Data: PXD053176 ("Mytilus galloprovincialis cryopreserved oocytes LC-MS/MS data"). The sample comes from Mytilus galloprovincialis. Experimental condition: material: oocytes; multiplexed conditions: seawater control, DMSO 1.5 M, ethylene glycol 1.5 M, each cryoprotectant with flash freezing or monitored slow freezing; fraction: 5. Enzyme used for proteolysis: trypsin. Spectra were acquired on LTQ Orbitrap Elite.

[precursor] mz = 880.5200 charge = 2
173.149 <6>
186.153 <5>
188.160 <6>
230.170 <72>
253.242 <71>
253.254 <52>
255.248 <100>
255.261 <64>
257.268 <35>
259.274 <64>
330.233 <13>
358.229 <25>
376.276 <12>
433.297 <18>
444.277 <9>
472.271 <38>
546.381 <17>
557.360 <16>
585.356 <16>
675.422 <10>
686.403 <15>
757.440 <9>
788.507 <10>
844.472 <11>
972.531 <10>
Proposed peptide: (tmt)-QNITASQLELGK(tmt) (firm)
Modified residues: a TMT 6/10/11-plex tag on the N-terminus and a TMT 6/10/11-plex tag on K12
Elemental formula: C71[13C]8H136N18[15N]2O24
Calculated mass: 1759.0245 Da
Precursor mass error: +0.5 ppm
Protein: Carnitine O-palmitoyltransferase 2 (MGAL_10B052332, A0A8B6EIF1)
Species: Mytilus galloprovincialis
Fragment assignments: 376.276 (y1), 433.297 (y2), 546.381 (y3), 675.422 (y4), 788.507 (y5), 358.229 (b1), 472.271 (b2), 585.356 (b3), 686.403 (b4), 757.440 (b5), 844.472 (b6), 972.531 (b7), 330.233 (a1), 444.277 (a2), 557.360 (a3), 230.170 (tag ion)